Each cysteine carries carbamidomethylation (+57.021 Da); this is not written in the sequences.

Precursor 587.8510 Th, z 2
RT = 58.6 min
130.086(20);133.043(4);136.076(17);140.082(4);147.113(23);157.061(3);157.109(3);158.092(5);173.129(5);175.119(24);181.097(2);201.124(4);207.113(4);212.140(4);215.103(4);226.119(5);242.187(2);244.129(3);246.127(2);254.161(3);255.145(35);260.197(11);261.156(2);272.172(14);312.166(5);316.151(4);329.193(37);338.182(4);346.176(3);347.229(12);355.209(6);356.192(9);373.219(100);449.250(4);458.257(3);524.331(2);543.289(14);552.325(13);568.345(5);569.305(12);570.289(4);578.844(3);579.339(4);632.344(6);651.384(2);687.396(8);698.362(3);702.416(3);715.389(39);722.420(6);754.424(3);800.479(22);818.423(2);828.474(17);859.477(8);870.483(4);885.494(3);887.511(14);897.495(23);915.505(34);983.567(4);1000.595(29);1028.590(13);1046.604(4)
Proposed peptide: RPQGLYISLK [99%]
Modifications: none | Formula: C54H91N15O14 | Precursor mass error: +0.4 ppm | Cleavages seen: 6 of 9
Peak identities: b6 715.389, b8 915.505, a9 1000.595, b8-H2O 897.495, y1 147.113, a7 800.479, y1-NH3 130.086, imm. Y 136.076, b7 828.474, a8 887.511, b5 552.325, b9 1028.590, y3 347.229, y2 260.197, a6 687.396, b8-H2O²⁺ 449.250, parent-NH3²⁺ 579.339, b8²⁺ 458.257, parent-H2O²⁺ 578.844, b6-NH3 698.362, b2 254.161, a5 524.331, y2-H2O 242.187

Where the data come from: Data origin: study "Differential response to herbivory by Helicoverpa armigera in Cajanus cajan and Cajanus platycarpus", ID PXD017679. Sample: Cajanus cajan. The enzyme used for digestion was trypsin. The measurements were made on Q Exactive HF.